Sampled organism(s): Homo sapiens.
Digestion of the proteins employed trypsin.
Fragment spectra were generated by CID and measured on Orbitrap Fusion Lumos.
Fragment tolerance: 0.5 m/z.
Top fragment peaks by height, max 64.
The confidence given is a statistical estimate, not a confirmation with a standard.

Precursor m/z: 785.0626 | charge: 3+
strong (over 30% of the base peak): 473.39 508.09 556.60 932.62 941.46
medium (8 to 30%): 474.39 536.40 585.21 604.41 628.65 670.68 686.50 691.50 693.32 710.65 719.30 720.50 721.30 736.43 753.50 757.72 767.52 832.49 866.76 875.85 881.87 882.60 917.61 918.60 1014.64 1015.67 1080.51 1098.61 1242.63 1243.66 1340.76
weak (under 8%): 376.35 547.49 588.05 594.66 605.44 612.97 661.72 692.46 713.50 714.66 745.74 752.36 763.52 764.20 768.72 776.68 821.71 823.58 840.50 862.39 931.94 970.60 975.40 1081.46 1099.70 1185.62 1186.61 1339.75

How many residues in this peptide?
The peptide is 19 residues long.

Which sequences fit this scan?
LYQGHLQEESGPPPESMPK(+229.16) (99%)

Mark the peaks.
{"376.35": "y1", "473.39": "y2", "604.41": "y3", "691.50": "y4", "917.61": "y6", "1014.64": "y7", "508.09": "y7++", "556.60": "y8++", "585.21": "y9++", "628.65": "y10++", "757.72": "y12++", "821.71": "y13++", "840.50": "b7", "1098.61": "b9", "1185.62": "b10", "1242.63": "b11", "1339.75": "b12", "670.68": "b12++", "719.30": "b13++", "767.52": "b14++", "875.85": "b16++", "612.97": "b11-H2O++", "693.32": "y17+++ or y11++", "474.39": "y2 13C", "605.44": "y3 13C", "692.46": "y4 13C", "918.60": "y6 13C", "1099.70": "b9 13C"}

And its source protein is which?
Small ribosomal subunit protein mS40 (MRPS18B, Q9Y676), residues 219 to 237.

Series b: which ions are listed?
b7, b9, b10, b11, b12, b13, b14 and b16.

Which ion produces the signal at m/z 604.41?
mz=604.41; ion=y3; description=the last 3 residues (MPK), charge 1+